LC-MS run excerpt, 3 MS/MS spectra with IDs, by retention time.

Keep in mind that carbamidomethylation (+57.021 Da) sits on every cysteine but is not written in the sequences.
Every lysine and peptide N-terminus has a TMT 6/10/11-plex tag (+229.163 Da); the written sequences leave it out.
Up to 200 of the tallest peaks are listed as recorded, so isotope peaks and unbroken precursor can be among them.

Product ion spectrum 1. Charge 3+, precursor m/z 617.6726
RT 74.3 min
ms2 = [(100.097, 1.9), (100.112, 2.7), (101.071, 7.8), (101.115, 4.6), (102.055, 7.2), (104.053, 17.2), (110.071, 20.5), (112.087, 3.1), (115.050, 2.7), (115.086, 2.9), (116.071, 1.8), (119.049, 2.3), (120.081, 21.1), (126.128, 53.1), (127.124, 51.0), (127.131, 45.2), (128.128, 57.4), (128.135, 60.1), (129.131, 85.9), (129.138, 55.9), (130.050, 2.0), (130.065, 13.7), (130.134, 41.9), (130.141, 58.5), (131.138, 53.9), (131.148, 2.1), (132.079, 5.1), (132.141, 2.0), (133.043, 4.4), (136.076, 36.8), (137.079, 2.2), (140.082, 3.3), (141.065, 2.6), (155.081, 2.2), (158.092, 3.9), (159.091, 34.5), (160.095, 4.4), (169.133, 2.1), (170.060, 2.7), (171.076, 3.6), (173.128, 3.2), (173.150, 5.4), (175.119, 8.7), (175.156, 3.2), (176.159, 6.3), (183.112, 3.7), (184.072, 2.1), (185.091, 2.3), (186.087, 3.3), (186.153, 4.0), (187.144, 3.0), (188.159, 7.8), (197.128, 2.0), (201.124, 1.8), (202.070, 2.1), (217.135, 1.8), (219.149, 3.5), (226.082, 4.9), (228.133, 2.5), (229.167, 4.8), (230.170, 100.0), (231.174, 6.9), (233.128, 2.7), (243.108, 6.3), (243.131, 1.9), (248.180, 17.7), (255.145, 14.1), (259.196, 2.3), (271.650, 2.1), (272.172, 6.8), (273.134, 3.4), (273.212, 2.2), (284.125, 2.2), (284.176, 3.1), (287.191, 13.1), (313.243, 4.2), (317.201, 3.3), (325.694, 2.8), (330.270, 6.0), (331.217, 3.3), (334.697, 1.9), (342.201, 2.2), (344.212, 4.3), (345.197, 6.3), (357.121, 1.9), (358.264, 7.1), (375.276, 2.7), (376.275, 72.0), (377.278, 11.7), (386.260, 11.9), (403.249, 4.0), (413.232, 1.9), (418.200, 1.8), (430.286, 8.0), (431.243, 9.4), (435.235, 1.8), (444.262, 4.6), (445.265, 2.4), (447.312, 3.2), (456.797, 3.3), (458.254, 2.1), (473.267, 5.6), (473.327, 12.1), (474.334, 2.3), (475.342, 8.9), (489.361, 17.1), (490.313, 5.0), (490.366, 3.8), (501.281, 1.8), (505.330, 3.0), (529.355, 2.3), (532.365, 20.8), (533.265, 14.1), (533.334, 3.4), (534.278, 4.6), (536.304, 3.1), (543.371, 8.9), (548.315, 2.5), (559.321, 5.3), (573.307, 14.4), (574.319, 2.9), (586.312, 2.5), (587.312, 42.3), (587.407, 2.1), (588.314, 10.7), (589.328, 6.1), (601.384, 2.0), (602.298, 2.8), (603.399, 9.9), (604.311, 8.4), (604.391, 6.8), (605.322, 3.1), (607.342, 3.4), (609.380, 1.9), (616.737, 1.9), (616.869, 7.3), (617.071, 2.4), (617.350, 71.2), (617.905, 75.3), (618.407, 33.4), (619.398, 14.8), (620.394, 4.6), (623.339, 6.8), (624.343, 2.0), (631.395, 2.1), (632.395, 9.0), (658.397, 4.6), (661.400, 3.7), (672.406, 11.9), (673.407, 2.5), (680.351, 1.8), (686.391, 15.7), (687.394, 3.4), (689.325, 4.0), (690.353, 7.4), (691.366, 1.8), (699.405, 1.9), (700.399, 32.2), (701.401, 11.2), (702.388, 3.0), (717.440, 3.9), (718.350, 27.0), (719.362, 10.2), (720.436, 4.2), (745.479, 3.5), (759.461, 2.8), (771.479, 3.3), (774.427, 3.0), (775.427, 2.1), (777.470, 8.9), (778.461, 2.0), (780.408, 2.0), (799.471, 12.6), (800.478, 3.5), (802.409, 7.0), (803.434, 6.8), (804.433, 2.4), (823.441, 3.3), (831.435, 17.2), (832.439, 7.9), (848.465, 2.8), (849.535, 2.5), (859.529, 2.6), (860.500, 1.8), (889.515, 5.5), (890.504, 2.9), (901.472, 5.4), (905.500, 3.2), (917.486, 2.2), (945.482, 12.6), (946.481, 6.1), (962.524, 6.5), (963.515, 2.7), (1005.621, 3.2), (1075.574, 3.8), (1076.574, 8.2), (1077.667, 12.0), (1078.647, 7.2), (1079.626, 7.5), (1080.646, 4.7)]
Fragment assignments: 376.275 is y1 | 475.342 is y2 | 532.365 is y3 | 619.398 is y4 | 720.436 is y5 | 777.470 is y6 | 287.191 is b1 | 473.267 is b2 | 587.312 is b3 | 700.399 is b4 | 831.435 is b5 | 945.482 is b6 | 358.264 is y1-H2O | 601.384 is y4-H2O | 759.461 is y6-H2O | 444.262 is y7-H2O++ | 501.281 is y8-H2O++ | 623.339 is y10-H2O++ | 259.196 is a1 | 559.321 is a3 | 672.406 is a4 | 917.486 is a6 | 101.071 is immonium Q | 104.053 is immonium M | 159.091 is immonium W | 230.170 is intact tag | 126.128 is reporter | 127.124 is reporter | 127.131 is reporter | 128.128 is reporter | 128.135 is reporter | 129.131 is reporter | 129.138 is reporter | 130.134 is reporter | 130.141 is reporter | 131.138 is reporter | 131.148 is reporter | 132.141 is reporter isotope | 160.095 is immonium W isotope | 231.174 is intact tag isotope | 377.278 is y1 isotope | 588.314 is b3 isotope | 673.407 is a4 isotope | 701.401 is b4 isotope | 832.439 is b5 isotope | 946.481 is b6 isotope
Ranked matches:
- GWNLMNQGTSGVK as its M+1 isotope [confident]
Mods: only the fixed ones
Cleavages seen: 12 of 12
Protein match: Vitamin K-dependent protein S (PROS1, P07224)
Species: Bos taurus
Observed mass: 1849.996 Da (M+1 peak)

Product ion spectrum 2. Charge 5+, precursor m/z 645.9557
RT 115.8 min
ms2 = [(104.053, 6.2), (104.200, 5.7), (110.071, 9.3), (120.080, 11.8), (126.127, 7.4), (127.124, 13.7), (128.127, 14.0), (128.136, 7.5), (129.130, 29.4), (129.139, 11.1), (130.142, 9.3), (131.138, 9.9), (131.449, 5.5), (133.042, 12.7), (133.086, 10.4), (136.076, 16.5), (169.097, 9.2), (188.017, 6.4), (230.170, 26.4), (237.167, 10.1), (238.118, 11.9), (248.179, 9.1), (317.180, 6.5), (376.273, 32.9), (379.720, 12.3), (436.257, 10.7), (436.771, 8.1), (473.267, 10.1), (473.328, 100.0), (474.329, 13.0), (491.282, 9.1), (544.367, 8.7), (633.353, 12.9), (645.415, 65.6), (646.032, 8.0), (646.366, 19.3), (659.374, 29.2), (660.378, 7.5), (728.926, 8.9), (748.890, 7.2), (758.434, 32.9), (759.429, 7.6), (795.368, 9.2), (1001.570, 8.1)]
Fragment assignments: 376.273 is y1 | 473.328 is y2 | 237.167 is y2++ | 633.353 is y3 | 317.180 is y3++ | 1001.570 is y7 | 728.926 is y11++ | 491.282 is b2 | 659.374 is b4 | 758.434 is b5 | 473.267 is b2-H2O | 169.097 is int(PA) | 104.053 is immonium M | 120.080 is immonium F | 133.042 is immonium C(cam) | 136.076 is immonium Y | 230.170 is intact tag | 126.127 is reporter | 127.124 is reporter | 128.127 is reporter | 128.136 is reporter | 129.130 is reporter | 129.139 is reporter | 130.142 is reporter | 131.138 is reporter | 474.329 is y2 isotope | 660.378 is b4 isotope
Ranked matches:
- NFPAVLAGSLYTMSSQLTLPASLCPK as its M+1 isotope [probable]
Mods: only the fixed ones
Cleavages seen: 8 of 25
Observed mass: 3224.742 Da (M+1 peak)

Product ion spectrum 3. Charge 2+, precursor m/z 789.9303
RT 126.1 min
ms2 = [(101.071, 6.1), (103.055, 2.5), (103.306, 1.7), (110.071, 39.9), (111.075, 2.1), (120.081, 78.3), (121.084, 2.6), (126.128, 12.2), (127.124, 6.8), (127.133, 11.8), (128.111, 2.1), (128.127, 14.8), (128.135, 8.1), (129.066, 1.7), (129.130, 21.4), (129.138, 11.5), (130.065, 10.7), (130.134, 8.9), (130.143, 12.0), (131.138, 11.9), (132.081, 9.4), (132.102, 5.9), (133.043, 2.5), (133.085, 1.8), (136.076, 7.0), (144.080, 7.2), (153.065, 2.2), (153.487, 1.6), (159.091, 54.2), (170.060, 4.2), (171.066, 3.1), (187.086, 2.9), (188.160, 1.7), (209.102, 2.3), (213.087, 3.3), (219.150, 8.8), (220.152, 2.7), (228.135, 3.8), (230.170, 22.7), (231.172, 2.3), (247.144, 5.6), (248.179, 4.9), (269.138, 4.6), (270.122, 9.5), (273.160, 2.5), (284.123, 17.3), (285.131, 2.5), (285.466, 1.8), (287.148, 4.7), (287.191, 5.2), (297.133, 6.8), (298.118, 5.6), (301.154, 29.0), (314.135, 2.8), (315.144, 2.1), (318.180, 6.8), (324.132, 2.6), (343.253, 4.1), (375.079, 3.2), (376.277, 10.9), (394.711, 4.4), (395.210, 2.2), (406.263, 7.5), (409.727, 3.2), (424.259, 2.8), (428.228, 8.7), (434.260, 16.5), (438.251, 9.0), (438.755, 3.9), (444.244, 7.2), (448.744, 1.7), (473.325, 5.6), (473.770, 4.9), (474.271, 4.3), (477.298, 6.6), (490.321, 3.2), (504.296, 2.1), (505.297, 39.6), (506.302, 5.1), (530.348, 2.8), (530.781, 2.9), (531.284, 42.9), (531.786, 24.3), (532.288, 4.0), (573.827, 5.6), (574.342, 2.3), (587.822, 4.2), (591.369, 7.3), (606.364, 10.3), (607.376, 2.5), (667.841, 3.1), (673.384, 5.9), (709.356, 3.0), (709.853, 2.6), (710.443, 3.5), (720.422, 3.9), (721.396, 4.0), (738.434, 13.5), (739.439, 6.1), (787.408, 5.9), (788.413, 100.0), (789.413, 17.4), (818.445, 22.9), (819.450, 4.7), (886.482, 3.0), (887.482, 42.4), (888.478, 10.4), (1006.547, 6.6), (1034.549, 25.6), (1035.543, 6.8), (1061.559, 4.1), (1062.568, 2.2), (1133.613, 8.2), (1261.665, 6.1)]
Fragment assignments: 132.102 is y1 | 318.180 is y2 | 287.191 is b1 | 434.260 is b2 | 505.297 is b3 | 673.384 is b5 | 887.482 is b7 | 1034.549 is b8 | 1133.613 is b9 | 1261.665 is b10 | 428.228 is y3-H2O | 406.263 is a2 | 477.298 is a3 | 1006.547 is a8 | 219.150 is int(VF-CO) | 228.135 is int(VQ) | 247.144 is int(VF) | 284.123 is int(PAD) | 287.148 is int(QW-CO) | 315.144 is int(QW) | 474.271 is int(VFVQ) | 101.071 is immonium Q | 120.081 is immonium F | 159.091 is immonium W | 230.170 is intact tag | 126.128 is reporter | 127.124 is reporter | 127.133 is reporter | 128.127 is reporter | 128.135 is reporter | 129.130 is reporter | 129.138 is reporter | 130.134 is reporter | 130.143 is reporter | 131.138 is reporter | 121.084 is immonium F isotope | 220.152 is int(VF-CO) isotope | 231.172 is intact tag isotope | 506.302 is b3 isotope | 888.478 is b7 isotope | 1035.543 is b8 isotope
Ranked matches:
- GFAPADVFVQWL [confident]
Mods: only the fixed ones
Cleavages seen: 9 of 11
Observed mass: 1577.846 Da
Peptide ends: one end was not made by the enzyme

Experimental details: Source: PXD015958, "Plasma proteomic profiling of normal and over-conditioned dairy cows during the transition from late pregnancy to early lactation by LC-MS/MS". The sample material stems from Bos taurus. Experimental condition: strain: Holstein; material: blood plasma. The protein sample was treated with trypsin for digestion. MS/MS acquired on Q Exactive Plus.